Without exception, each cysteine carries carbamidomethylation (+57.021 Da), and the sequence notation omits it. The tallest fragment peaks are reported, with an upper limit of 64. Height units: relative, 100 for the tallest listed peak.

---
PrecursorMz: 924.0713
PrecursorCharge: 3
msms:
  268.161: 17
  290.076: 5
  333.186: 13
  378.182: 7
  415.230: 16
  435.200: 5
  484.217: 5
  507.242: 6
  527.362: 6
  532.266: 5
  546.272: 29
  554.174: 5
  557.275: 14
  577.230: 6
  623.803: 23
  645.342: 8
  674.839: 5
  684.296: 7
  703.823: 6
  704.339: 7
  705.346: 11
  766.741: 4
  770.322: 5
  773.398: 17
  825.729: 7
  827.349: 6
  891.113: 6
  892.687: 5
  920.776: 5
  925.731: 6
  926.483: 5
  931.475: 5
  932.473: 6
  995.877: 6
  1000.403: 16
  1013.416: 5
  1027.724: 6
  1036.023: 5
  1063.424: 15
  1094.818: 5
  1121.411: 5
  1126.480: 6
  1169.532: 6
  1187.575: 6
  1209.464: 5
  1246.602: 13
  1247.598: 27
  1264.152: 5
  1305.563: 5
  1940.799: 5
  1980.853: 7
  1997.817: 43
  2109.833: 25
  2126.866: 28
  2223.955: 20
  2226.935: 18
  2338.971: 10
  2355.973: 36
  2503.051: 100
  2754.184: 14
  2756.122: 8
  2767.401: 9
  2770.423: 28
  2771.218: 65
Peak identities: y21 = 2503.051, y17 = 1997.817, y20 = 2355.973, b4 = 546.272, y11++ = 623.803, b6 = 773.398, b2 = 268.161, b3 = 415.230, y18++ = 1063.424, y5 = 557.275, y11 = 1246.602, y3 = 333.186, y20-NH3 = 2338.971, b5 = 645.342, FMV internal = 378.182, y6 = 704.339, y12++ = 703.823, y8 isotope = 932.473, y16 = 1940.799, y8 = 931.475
Match: (+26)-LQFMVQGCENMCPSMNLFSHGTR
ID confidence: 0.80
Observed mass: 2769.192 Da

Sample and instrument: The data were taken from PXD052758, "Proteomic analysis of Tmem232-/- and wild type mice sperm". Sample species: Mus musculus. Proteins were digested with trypsin. Instrument used: timsTOF Pro. Processing: isotope clusters collapsed and converted to charge 1; other peaks left as measured.